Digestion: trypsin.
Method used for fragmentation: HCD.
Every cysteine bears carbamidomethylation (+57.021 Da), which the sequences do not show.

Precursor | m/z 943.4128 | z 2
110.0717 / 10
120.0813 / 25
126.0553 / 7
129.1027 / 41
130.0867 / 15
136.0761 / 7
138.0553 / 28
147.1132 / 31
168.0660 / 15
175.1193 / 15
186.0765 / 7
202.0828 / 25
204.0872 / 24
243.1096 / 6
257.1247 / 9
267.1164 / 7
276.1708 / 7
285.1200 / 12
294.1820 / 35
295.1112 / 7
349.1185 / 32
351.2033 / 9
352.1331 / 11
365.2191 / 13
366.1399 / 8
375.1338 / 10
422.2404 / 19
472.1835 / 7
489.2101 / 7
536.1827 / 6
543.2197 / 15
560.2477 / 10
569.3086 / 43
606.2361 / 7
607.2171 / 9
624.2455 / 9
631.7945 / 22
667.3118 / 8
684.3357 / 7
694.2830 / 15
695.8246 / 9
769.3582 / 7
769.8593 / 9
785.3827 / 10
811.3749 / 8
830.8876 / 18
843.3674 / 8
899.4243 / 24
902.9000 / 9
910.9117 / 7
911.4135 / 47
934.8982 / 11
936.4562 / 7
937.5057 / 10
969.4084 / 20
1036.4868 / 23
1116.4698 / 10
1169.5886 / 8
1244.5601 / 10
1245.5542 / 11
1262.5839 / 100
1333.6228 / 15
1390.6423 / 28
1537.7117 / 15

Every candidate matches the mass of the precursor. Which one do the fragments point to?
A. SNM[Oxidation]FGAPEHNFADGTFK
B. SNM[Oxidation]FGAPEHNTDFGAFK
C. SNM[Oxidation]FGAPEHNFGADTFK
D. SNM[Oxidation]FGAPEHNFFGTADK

B fits best. A count of matched b and y ions gives 16 for A, 20 for B, 16 for C and 15 for D.

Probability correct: 99%
Fragment matches:
y1: 147.1132
y2: 294.1820
y3: 365.2191
y4: 422.2404
y5: 569.3086
y6: 684.3357
y7: 785.3827
y8: 899.4243
y9: 1036.4868
y11: 1262.5839
y11++: 631.7945
y12: 1333.6228
y12++: 667.3118
y13: 1390.6423
y13++: 695.8246
y14: 1537.7117
y14++: 769.3582
b2: 202.0828
b3: 349.1185
b6: 624.2455
y1-H2O: 129.1027
y1-NH3: 130.0867
y2-H2O: 276.1708
y11-NH3: 1245.5542
b3-CH4SO: 285.1200
b5-CH4SO: 489.2101
b5-NH3: 536.1827
b6-CH4SO: 560.2477
b6-H2O: 606.2361
b6-NH3: 607.2171
p-CH4SO++: 911.4135
p-NH3++: 934.8982
internal-M[Oxidation]F-CO: 267.1164
internal-M[Oxidation]F: 295.1112
internal-M[Oxidation]FG: 352.1331
internal-PEHNTD: 694.2830
imm. H: 110.0717
imm. F: 120.0813
y14++ isotope: 769.8593